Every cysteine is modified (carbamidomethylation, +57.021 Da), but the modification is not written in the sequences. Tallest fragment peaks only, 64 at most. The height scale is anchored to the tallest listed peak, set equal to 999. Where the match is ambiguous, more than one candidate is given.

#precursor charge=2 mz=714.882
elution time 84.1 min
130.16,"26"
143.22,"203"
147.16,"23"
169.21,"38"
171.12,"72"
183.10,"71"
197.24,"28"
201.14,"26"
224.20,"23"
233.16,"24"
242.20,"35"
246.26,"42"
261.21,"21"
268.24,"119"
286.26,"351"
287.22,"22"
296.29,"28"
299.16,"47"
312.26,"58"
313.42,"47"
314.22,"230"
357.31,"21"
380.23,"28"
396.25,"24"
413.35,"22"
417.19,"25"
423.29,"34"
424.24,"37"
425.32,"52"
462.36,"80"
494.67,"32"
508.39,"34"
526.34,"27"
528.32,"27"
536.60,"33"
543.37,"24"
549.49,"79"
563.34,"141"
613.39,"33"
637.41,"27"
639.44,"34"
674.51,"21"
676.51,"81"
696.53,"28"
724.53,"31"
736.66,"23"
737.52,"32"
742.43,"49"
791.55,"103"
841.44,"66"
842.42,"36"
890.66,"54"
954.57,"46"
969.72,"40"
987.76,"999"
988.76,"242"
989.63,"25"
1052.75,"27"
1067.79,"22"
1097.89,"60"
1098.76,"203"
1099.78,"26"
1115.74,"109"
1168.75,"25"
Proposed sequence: [Acetyl]-TGIQPVDITSEVK, very high, 99%
Modifications: acetylation on the N-terminus | Chemical formula: C62H105N15O23 | Calculated mass: 1427.7508 Da | Explained intensity: 64% | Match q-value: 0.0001 | Neutral mass: 1427.749 Da
Assigned peaks: 130.16 -> y1-NH3; 147.16 -> y1; 183.10 -> b2-H2O; 201.14 -> b2; 246.26 -> y2; 286.26 -> a3; 296.29 -> b3-H2O; 314.22 -> b3; 357.31 -> y3-H2O; 424.24 -> b4-H2O; 425.32 -> b4-NH3; 462.36 -> y4; 563.34 -> y5; 676.51 -> y6; 791.55 -> y7; 890.66 -> y8; 969.72 -> y9-H2O; 987.76 -> y9; 988.76 -> y9 13C; 1098.76 -> y10-NH3; 1099.78 -> y10-NH3 13C; 1115.74 -> y10

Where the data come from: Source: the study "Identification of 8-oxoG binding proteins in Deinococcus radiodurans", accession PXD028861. Sample organism: Deinococcus radiodurans R1 = ATCC 13939 = DSM 20539. Conditions of this sample: strain: R1 (ATCC 13939); material: whole-cell lysate; genotype: wild type; treatment: 8-oxoG-modified RNA bait; medium: TGY; time: harvested at OD600 0.8; extract: RNA affinity pull-down eluate. Digestion: trypsin. Fragmentation type: HCD. Expect fragment mass errors of up to 0.5 m/z.